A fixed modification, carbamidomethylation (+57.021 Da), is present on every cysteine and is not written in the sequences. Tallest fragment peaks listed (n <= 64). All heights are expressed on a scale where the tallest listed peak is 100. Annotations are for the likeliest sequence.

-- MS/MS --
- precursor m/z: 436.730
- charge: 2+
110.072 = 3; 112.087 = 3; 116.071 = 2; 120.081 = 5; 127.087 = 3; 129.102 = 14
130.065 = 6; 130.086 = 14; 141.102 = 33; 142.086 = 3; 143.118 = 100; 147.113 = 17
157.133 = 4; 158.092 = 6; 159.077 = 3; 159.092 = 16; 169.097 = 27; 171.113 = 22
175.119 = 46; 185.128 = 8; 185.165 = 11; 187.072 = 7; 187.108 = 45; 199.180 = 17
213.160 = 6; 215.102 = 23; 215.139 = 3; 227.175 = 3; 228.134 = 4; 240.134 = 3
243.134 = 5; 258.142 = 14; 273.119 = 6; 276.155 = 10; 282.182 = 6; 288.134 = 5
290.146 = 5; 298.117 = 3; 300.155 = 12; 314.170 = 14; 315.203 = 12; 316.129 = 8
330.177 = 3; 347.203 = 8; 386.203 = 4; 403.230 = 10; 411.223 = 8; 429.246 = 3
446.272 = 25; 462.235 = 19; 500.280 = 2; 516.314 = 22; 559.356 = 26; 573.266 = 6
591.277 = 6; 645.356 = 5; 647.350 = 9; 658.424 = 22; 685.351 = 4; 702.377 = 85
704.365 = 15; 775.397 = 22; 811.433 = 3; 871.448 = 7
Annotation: 129.102 = y1-H2O; 130.086 = y1-NH3; 141.102 = a2; 147.113 = y1; 159.092 = immonium W; 169.097 = b2; 258.142 = y2-H2O; 276.155 = y2; 282.182 = b3; 314.170 = int ALE; 411.223 = b4; 462.235 = y3; 573.266 = y4-H2O; 591.277 = y4; 704.365 = y5; 775.397 = y6
Possible peptides: {"PALEWEK": "near certain, 99%"}
PTMs: none; Theoretical neutral mass: 871.4440 Da; Bond coverage: 6 of 6; Residues the ladder does not order: none

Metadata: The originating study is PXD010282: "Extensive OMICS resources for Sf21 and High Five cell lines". The study covers Spodoptera frugiperda and Trichoplusia ni. Sample conditions: strain: Sf21; material: cells; extract: tryptic peptides, high pH reversed-phase prefractionated; method: MaxQuant Andromeda peak list, HCD FTMS. Proteolytic enzyme: trypsin. These are deconvoluted peaks, so an ion of higher charge, the precursor included, can appear at its 1+ m/z.